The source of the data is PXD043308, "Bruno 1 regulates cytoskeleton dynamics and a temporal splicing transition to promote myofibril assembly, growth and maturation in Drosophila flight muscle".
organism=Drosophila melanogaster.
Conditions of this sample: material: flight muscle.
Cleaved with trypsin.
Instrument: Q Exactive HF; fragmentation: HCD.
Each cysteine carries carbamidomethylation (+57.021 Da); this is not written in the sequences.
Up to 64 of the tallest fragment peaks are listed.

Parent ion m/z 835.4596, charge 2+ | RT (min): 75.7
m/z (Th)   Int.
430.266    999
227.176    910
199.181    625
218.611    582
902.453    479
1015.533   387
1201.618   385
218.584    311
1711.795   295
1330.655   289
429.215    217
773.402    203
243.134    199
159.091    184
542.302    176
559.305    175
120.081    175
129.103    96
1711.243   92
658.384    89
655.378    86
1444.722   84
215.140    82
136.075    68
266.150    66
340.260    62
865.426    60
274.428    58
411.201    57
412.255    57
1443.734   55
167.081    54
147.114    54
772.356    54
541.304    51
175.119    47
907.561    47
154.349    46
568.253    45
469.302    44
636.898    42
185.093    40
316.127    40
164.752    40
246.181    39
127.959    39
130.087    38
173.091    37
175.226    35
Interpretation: ILIEWLEDVEPSVK (confident)
Molecular formula: C78H124N16O24 | Precursor mass error: +4.3 ppm | Cleavages seen: 11 of 13 | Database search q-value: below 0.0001 | Protein match: Muscle-specific protein 300 kDa (Msp300, M9MRD1) | Residues: 5910-5923 | Organism: Drosophila melanogaster | Order not fixed by the main ion series: P11-S12
Peak assignments:
129.103: y1-H2O
130.087: y1-NH3
147.114: y1
159.091: imm(W)
167.081: PS-H2O internal
185.093: PS internal
199.181: a2
215.140: IE-CO internal
227.176: b2
243.134: IE internal
246.181: y2
316.127: EW internal
340.260: b3
411.201: IEW-H2O internal
412.255: y4-H2O
429.215: IEW internal
430.266: y4
469.302: b4
541.304: y5-H2O
559.305: y5
655.378: b5
658.384: y6
773.402: y7
902.453: y8
1015.533: y9
1201.618: y10
1330.655: y11
1443.734: y12